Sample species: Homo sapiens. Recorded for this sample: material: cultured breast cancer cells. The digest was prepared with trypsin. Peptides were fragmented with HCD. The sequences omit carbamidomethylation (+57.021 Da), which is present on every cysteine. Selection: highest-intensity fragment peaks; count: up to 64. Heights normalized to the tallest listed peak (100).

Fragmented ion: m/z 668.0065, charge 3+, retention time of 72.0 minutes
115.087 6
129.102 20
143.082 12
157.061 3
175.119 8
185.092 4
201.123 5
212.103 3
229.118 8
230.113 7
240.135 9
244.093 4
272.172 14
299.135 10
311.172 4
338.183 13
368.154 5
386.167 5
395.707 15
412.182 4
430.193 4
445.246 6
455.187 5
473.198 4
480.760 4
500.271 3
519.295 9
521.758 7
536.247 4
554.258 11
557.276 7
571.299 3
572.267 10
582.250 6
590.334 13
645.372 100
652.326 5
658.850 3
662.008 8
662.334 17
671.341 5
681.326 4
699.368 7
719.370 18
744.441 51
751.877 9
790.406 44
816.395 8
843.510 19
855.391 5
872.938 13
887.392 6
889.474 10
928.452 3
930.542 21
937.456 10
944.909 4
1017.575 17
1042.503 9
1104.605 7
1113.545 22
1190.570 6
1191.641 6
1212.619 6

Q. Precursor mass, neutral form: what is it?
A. Neutral mass: 2000.998 Da; formula: (m/z − 1.00728) × 3.

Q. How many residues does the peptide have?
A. The peptide is 18 residues long.

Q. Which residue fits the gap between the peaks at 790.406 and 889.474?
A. The residue mass of valine (V) is 99.068, which matches the gap of 99.068.

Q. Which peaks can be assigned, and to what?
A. 790.406 is y7, 1113.545 is b10, 719.370 is y6, 662.334 is precursor-NH3 3+, 395.707 is y7 2+, 872.938 is y16 2+, 590.334 is y5, 937.456 is y17 2+, 889.474 is y8, 751.877 is y14 2+, 1042.503 is b9, 519.295 is y4, 240.135 is b2-H2O, 229.118 is int LD, 816.395 is y15 2+, 175.119 is y1, 662.008 is precursor-H2O 3+, 699.368 is b6, 557.276 is b10 2+, 521.758 is b9 2+, 1212.619 is b11, 445.246 is y8 2+, 1190.570 is y11, 201.123 is int LD-CO, 652.326 is y12 2+, 480.760 is y9 2+, 500.271 is b4, 928.452 is y17-H2O 2+, 571.299 is b5

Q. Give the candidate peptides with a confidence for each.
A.
1. KELEAQLDDAVAEASKER, probability 0.99

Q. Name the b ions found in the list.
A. b4, b5, b6, b9, b10 and b11.

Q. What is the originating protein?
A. Serine/threonine-protein kinase MRCK beta (CDC42BPB, Q9Y5S2), residues 627 to 644.

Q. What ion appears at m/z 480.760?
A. At m/z 480.760: y9 2+, corresponding to the last 9 residues (AVAEASKER), charge 2+.